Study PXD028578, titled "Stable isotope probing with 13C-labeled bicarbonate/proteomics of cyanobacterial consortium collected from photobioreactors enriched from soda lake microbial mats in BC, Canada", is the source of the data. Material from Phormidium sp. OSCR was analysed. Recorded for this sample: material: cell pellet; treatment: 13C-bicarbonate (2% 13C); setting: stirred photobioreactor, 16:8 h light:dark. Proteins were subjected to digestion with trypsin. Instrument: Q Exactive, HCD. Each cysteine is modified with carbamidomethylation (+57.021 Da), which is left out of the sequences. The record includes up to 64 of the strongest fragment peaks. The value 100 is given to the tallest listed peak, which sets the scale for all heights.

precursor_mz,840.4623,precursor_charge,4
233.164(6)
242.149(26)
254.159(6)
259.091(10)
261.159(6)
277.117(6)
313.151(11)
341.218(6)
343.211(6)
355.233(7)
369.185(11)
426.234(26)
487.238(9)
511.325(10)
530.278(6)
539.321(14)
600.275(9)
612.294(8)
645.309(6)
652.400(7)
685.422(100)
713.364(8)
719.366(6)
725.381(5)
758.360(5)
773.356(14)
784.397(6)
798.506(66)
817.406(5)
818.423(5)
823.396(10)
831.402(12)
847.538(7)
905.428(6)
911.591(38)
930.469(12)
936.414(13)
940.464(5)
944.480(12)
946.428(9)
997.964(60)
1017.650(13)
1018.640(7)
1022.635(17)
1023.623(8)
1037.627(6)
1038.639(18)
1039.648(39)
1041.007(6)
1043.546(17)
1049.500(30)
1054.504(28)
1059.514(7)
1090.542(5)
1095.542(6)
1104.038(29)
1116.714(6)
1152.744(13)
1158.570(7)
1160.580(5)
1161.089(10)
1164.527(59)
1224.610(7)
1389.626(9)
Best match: RPDFEQYIDPQKQYADIVIQILPTNLIK
Posterior probability: 90%
Alternatives: nothing close
PTMs: none
Formula: C155H244N38O45
Neutral mass: 3357.820 Da
Identified fragments:
- 685.422: y6
- 343.211: y6++
- 798.506: y7
- 911.591: y8
- 1039.648: y9
- 1152.744: y10
- 254.159: b2
- 369.185: b3
- 773.356: b6
- 936.414: b7
- 1049.500: b8
- 1164.527: b9
- 1389.626: b11
- 823.396: b13++
- 997.964: b16++
- 1054.504: b17++
- 1104.038: b18++
- 1160.580: b19++
- 1224.610: b20++
- 511.325: y9-H2O++
- 242.149: IQ internal
- 277.117: FE internal
- 313.151: PTN internal
- 341.218: VIQ internal
- 355.233: IQI internal
- 426.234: LPTN internal
- 539.321: PTNLI internal
- 1161.089: b19++ isotope